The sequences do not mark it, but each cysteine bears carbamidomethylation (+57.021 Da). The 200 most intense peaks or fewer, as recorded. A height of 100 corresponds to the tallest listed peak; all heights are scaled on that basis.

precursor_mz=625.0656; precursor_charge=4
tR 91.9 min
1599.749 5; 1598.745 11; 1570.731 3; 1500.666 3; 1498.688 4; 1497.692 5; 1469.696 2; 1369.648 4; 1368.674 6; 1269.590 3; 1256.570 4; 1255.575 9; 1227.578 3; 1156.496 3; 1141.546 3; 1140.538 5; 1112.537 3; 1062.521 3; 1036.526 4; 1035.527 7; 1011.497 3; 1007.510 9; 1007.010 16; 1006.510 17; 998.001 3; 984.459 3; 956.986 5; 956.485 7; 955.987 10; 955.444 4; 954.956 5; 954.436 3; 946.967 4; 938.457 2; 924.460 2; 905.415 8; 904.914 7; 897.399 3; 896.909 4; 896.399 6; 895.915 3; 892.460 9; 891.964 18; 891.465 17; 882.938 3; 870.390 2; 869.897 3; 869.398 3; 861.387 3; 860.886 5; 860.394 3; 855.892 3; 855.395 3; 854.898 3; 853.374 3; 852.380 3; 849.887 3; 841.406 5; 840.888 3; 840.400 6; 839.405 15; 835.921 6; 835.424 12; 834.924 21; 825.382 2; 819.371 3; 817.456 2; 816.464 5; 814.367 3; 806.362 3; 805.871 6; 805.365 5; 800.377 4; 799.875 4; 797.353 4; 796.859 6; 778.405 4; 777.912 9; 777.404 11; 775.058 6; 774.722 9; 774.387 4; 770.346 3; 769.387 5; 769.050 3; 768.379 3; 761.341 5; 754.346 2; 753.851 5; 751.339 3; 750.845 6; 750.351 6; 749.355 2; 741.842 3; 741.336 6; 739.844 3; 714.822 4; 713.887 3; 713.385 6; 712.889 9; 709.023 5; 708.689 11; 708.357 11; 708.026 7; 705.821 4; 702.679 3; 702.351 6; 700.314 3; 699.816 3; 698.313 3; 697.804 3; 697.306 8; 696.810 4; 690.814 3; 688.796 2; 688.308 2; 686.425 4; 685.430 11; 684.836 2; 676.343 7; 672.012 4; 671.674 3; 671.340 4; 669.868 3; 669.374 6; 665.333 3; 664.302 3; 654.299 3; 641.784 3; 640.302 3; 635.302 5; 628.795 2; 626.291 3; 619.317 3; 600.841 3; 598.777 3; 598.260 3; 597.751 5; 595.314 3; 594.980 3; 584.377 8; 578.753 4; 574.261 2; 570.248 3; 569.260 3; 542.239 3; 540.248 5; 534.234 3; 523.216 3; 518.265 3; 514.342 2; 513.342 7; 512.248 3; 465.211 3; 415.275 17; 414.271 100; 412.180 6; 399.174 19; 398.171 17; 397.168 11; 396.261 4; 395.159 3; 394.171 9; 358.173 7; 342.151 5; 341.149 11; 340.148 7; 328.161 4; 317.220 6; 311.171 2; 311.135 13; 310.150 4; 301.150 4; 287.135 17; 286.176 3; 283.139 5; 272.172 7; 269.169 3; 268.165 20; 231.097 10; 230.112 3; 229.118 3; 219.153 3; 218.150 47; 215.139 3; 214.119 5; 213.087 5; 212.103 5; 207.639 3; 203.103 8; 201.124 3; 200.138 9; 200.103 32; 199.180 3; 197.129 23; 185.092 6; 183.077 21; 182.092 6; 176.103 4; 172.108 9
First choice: SAQAQTELDESHRDIMTAVPVAK
Estimated confidence: high
Chemical formula: C104H173N31O38S
Calculated monoisotopic mass: 2496.2279 Da
Precursor mass error: +2.2 ppm
Intensity explained: 41%
Cleavages seen: 17 of 22
Source protein: Dynein regulatory complex subunit 4 (CELE_Y18D10A.11, Q9XW20)
Species: Caenorhabditis elegans
Order taken from the database: S1-Q3, R13-I15, A22-K23
Marked peaks:
y4	414.271
y2	218.150
y15^2	834.924
internal-AVP	268.165
y16^2+i	891.964
y4+i	415.275
y16^2	891.465
y18^2	1006.510
b3	287.135
y18^2+i	1007.010
y15^2+i	835.424
y14^2	777.404
b4-17	341.149
y7	685.430
y17^2	955.987
y16^2+2i	892.460
y18^2+2i	1007.510
y14^2+i	777.912
y2-18	200.138
y13^2	712.889
y6	584.377
y5	513.342
y17^2+i	956.485
b4	358.173
y13^2+i	713.385
y3	317.220
y12^2	669.374
y15^2+2i	835.921
internal-AQT-18	283.139
y8	816.464
y17^2+2i	956.986
b4-17+i	342.151
b21^2	1140.538
internal-AQT	301.150
y4-18	396.261
y18^3+2i	672.012
y18^3	671.340
internal-QAQ	328.161
y2-17	201.124
y2+i	219.153
y11^2	600.841
y18^3+i	671.674
y4^2	207.639
b6-17	570.248
y13^2+2i	713.887
internal-AVP+i	269.169
y18-17^2	998.001
y5+i	514.342
Another precursor seems to contribute: VNPVYGFAEPR (2+), giving b2 214.119, y2 272.172, b3 311.171, y5 619.317, y6 676.343, y7 839.405, y9 1035.527

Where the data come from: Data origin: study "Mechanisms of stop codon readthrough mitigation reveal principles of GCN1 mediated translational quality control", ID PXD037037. Species listed for the study: Caenorhabditis elegans and Homo sapiens. Digestion: trypsin. Data were collected with HCD fragmentation on Q Exactive HF.